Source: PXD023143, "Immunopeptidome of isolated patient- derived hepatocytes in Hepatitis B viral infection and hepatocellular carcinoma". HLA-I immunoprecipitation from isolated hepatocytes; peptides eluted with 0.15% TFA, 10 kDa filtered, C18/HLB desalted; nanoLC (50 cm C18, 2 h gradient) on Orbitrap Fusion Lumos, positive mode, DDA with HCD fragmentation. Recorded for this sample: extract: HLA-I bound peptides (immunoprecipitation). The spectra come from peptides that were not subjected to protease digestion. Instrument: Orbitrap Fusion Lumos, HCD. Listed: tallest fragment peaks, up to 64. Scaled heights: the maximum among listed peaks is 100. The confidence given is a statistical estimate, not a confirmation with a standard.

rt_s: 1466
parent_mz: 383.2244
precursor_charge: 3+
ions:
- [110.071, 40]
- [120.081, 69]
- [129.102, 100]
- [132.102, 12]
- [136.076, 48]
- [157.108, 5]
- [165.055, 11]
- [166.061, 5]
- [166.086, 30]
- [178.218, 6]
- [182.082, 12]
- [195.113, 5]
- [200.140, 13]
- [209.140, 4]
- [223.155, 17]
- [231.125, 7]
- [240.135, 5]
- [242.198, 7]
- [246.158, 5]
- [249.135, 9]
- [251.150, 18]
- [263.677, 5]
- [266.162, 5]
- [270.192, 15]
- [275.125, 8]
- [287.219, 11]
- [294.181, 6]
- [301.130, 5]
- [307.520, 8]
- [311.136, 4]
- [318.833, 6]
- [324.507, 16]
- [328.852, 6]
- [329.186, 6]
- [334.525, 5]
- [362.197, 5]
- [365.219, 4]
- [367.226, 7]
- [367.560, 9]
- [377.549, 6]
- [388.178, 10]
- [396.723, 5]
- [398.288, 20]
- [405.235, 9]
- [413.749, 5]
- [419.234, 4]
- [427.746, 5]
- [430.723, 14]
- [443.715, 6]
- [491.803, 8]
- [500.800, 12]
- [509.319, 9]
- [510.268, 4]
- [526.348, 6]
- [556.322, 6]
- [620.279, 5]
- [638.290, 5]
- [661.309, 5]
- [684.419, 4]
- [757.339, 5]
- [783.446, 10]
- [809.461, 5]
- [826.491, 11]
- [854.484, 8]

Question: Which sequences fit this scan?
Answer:
* RLKQQEAKF [99%]

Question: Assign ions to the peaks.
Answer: {"Imm-F": 120.081, "y1": 166.086, "a2": 242.198, "b4²⁺": 263.677, "b2": 270.192, "y2": 294.181, "y3": 365.219, "prec-NH3³⁺": 377.549, "b3": 398.288, "b7-NH3²⁺": 419.234, "b7²⁺": 427.746, "b4-NH3": 509.319, "b4": 526.348, "b6": 783.446, "a7": 826.491, "b7": 854.484}

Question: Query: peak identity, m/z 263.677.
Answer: The peak at m/z 263.677 comes from b4²⁺, that is, the first 4 residues (RLKQ), charge 2+.

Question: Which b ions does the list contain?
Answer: b2, b3, b4, b6 and b7.

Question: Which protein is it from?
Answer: Nesprin-2 (SYNE2, Q8WXH0), residues 5400 to 5408.